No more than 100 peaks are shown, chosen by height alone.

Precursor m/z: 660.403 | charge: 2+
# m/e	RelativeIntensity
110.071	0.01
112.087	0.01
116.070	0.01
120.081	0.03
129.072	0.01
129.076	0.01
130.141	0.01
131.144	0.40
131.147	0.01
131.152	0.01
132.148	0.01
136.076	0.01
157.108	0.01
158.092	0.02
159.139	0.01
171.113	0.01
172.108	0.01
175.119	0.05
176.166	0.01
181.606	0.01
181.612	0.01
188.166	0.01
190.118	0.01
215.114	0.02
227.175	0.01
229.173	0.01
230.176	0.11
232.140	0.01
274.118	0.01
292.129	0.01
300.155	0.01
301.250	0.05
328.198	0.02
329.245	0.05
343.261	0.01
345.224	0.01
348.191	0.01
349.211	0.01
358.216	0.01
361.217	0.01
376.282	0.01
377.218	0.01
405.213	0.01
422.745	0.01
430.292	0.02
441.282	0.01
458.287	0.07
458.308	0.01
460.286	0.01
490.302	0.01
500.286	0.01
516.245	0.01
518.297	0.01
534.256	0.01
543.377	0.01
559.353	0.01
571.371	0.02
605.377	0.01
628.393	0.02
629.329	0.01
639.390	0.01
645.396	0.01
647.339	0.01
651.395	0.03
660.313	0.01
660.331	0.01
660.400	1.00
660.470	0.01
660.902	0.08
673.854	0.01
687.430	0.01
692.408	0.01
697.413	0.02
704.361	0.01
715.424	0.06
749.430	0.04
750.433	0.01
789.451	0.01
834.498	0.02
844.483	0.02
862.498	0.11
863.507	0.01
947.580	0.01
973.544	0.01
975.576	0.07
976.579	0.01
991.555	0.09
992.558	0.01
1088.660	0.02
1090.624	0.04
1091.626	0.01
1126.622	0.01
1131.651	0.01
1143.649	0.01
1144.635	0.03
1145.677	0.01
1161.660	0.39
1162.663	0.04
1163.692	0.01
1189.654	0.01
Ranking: {"[TMT6plex]-VEIGSFLLGR": "99%"}
Modified residues: a TMT 6/10/11-plex tag on the N-terminus; Chemical formula: C58[13C]4H103N14[15N]O16; Share of listed intensity explained: 65%; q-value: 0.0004; Taxon: Escherichia coli; Cleavage: one end was not made by the enzyme; Order not fixed by the main ion series: E2-I3
Annotated peaks:
- imm R-NH3, 112.087
- imm F, 120.081
- tag reporter, 130.141
- tag reporter, 131.144
- tag reporter, 131.147
- tag reporter, 131.152
- tag reporter iso1, 132.148
- y1-H2O, 157.108
- y1-NH3, 158.092
- int(IG), 171.113
- y1, 175.119
- y2-NH3, 215.114
- int(LL), 227.175
- y2, 232.140
- int(GSF-H2O), 274.118
- int(GSF), 292.129
- int(EIG), 300.155
- y3-NH3, 328.198
- y3, 345.224
- int(SFL), 348.191
- int(IGSF), 405.213
- y4-NH3, 441.282
- y4, 458.308
- b3, 571.371
- y5, 605.377
- b4, 628.393
- parent-H2O^2, 651.395
- parent^2, 660.400
- parent^2 iso1, 660.902
- y6, 692.408
- b5-H2O, 697.413
- b5, 715.424
- y7, 749.430
- y7 iso1, 750.433
- b6-H2O, 844.483
- a7, 947.580
- y9-H2O, 973.544
- b7, 975.576
- b7 iso1, 976.579
- y9, 991.555
- y9 iso1, 992.558
- b8, 1088.660
- b9, 1145.677

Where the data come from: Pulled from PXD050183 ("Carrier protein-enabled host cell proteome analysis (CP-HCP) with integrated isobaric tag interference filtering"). The material is from Escherichia coli. Recorded for this sample: strain: DH5-alpha; material: cell lysate digest; medium: LB broth. Cleaved with trypsin. Acquisition: HCD on Orbitrap Fusion.